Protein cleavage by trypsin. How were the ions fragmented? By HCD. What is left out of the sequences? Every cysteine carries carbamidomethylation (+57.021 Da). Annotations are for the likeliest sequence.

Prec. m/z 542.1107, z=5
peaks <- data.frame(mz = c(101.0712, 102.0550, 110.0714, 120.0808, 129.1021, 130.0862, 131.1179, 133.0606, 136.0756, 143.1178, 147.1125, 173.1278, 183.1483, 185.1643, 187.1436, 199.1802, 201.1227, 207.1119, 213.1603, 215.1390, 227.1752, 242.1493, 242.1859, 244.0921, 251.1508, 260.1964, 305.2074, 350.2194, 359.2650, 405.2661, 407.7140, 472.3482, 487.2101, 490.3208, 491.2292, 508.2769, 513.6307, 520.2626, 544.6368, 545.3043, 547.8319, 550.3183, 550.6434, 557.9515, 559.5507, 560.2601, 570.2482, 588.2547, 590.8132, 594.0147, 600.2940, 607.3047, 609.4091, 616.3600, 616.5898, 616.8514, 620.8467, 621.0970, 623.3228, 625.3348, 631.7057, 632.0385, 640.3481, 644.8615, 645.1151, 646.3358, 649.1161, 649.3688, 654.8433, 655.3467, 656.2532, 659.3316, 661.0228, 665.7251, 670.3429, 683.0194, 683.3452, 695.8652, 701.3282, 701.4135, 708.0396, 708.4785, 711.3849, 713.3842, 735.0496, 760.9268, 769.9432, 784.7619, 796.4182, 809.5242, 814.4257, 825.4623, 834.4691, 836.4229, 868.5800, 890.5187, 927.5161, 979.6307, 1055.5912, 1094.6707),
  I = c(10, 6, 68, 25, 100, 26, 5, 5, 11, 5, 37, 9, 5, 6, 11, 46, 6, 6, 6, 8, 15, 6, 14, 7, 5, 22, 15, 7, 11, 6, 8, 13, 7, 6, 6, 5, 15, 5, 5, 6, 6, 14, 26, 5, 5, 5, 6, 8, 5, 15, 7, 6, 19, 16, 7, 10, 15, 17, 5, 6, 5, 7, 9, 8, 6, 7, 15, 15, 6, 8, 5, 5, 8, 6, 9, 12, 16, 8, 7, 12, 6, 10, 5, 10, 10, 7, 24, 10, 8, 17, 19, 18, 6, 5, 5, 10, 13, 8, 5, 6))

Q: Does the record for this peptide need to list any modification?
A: None to report.

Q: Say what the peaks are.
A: y1 147.1125 | y2 260.1964 | y3 359.2650 | y4 472.3482 | y5 609.4091 | y5++ 305.2074 | y6 708.4785 | y7 809.5242 | y7++ 405.2661 | y9 979.6307 | y9++ 490.3208 | y10++ 547.8319 | y11++ 616.3600 | y13++ 701.4135 | y14++ 769.9432 | y14+++ 513.6307 | y16++ 890.5187 | y16+++ 594.0147 | y17+++ 631.7057 | y21+++ 784.7619 | b2 227.1752 | b6 713.3842 | b7 814.4257 | b7++ 407.7140 | b8 927.5161 | y1-H2O 129.1021 | y1-NH3 130.0862 | y2-H2O 242.1859 | y15-NH3++ 825.4623 | b7-H2O 796.4182 | a2 199.1802 | int TV-CO 173.1278 | int LV-CO 185.1643 | int TL-CO 187.1436 | int TV 201.1227 | int LV 213.1603 | int TL 215.1390 | int IQ 242.1493 | int DQ 244.0921 | int IH 251.1508 | int VHL 350.2194 | Q immonium 101.0712 | H immonium 110.0714 | y17+++ 13C 632.0385

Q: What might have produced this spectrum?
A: ILKDQDTLIQHGIHDGLTVHLVIK
Estimated confidence: 99%

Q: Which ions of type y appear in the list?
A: y1, y2, y3, y4, y5, y6, y7, y9, y10, y11, y13, y14, y16, y17 and y21.

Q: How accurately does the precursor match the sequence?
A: The calculated m/z comes out at 542.1118, for an error of -2.1 ppm.

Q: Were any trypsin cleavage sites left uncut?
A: 1 found, after K3.

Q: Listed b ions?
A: b2, b6, b7 and b8.